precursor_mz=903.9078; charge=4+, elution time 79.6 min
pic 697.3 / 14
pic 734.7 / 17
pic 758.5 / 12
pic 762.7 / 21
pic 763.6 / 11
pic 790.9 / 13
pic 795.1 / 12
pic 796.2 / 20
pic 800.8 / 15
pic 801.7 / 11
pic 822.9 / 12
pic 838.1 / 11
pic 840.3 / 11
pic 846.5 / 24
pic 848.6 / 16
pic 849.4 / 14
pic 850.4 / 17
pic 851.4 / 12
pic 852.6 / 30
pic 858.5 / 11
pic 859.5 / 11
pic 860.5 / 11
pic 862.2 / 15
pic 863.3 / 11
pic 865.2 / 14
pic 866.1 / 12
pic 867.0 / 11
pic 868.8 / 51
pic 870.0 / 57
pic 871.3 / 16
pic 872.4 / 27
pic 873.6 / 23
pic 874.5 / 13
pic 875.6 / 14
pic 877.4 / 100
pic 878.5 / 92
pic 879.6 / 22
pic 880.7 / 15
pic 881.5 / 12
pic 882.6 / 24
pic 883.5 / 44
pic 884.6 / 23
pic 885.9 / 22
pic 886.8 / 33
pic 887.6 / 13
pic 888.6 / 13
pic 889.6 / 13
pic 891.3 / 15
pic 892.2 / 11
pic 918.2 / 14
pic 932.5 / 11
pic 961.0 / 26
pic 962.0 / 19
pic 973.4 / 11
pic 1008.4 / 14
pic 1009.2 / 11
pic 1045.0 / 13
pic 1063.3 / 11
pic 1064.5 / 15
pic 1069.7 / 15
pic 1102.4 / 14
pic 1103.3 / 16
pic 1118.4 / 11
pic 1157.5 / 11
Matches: no confident match
Observed mass: 3611.602 Da

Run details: The protease used was trypsin. Fragmentation: CID. Fragment masses are of low resolution, good to about 0.5 m/z.